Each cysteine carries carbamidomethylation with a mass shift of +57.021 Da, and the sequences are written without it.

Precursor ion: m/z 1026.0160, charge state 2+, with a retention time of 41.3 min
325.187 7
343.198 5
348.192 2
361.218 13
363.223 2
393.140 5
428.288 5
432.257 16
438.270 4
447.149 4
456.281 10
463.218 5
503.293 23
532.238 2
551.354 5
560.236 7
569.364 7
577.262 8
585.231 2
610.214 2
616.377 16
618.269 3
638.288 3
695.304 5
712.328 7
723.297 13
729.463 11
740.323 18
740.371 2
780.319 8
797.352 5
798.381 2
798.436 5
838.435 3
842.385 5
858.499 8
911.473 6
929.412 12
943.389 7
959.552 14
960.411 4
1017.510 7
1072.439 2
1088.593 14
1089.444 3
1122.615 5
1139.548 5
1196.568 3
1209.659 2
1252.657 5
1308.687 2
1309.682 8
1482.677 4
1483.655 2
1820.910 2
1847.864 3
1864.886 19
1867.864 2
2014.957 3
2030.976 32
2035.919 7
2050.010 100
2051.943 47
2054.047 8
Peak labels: 325.187 -> b(4)-H2O+ | 343.198 -> b(4)+ | 428.288 -> a(5)+ | 438.270 -> b(5)-H2O+ | 456.281 -> b(5)+ | 551.354 -> b(6)-H2O+ | 569.364 -> b(6)+ | 638.288 -> y(5)+ | 798.381 -> y(15)++ | 798.436 -> b(8)+ | 838.435 -> b(9)-NH3+ | 842.385 -> y(7)+ | 911.473 -> y(17)++ | 929.412 -> y(8)+ | 1017.510 -> p-NH3++ | 1122.615 -> b(12)+ | 1139.548 -> y(10)+ | 1196.568 -> y(11)+ | 1209.659 -> b(13)+ | 1482.677 -> y(14)+
Interpretation: GATLLLNDGGPISGFNDAYR, confident, 99%
Modified residues: none; Calculated mass: 2050.0120 Da; Precursor mass error: +2.7 ppm; Explained intensity: 18%; Cleavages seen: 10 of 19; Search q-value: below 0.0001; Taxon: Caulobacter vibrioides
Another precursor seems to contribute: AIYDNYGYETEILAASVR [z=2] - 348.192 -> b(3)+ | 361.218 -> y(3)+ | 432.257 -> y(4)+ | 463.218 -> b(4)+ | 503.293 -> y(5)+ | 577.262 -> b(5)+ | 616.377 -> y(6)+ | 729.463 -> y(7)+ | 740.323 -> b(6)+ | 797.352 -> b(7)+ | 959.552 -> y(9)+ | 960.411 -> b(8)+ | 1088.593 -> y(10)+ | 1308.687 -> y(12)+

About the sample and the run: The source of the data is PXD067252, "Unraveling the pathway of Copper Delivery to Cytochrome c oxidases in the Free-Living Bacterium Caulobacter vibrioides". The sample under study is from Caulobacter vibrioides NA1000. Sample conditions: strain: NA1000; material: whole cells. The proteins had been digested by trypsin. The spectra were recorded on timsTOF Pro.